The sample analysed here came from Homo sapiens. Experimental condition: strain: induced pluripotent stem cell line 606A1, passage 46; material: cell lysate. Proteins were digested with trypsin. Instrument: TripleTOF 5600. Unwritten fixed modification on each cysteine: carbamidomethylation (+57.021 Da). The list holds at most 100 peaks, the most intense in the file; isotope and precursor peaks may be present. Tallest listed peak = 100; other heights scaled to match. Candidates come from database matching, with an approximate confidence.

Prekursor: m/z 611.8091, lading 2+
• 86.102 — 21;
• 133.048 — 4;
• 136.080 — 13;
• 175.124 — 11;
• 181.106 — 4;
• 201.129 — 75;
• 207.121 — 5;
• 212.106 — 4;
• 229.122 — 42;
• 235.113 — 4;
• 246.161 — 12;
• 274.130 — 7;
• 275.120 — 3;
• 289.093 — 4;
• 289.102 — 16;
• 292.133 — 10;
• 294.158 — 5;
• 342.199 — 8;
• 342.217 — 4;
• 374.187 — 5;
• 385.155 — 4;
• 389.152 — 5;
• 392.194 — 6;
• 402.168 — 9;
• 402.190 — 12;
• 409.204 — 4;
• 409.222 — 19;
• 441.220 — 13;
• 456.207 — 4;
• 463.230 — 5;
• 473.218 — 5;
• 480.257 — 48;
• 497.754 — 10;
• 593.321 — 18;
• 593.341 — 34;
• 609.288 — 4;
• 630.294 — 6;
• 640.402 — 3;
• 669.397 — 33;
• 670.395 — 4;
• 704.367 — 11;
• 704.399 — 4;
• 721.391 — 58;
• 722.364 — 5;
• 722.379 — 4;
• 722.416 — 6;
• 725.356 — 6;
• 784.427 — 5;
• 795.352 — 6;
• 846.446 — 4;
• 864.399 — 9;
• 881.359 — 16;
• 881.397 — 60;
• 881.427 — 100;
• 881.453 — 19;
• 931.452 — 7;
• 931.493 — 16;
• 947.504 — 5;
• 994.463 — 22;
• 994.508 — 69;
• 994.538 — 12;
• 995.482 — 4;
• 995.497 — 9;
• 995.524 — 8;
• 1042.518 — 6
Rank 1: DIICQIAYAR
Confidence: secure
Precursor error: -11.4 ppm
Matched intensity: 48%
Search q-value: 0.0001
Protein match: Large ribosomal subunit protein uL18 (RPL5, P46777)
Measured neutral mass: 1221.604 Da
Residues whose order the peaks leave open: D1-I2, A9-R10
Fragment ions: [(881.427, "y7"), (994.508, "y8"), (721.391, "y6"), (480.257, "y4"), (229.122, "b2"), (593.341, "y5"), (409.222, "y3"), (441.220, "y7^2"), (246.161, "y2"), (704.367, "y6-17"), (497.754, "y8^2"), (864.399, "y7-17"), (342.199, "b3"), (392.194, "y3-17"), (725.356, "b6-18"), (630.294, "b5"), (473.218, "internal CQIA"), (463.230, "y4-17")]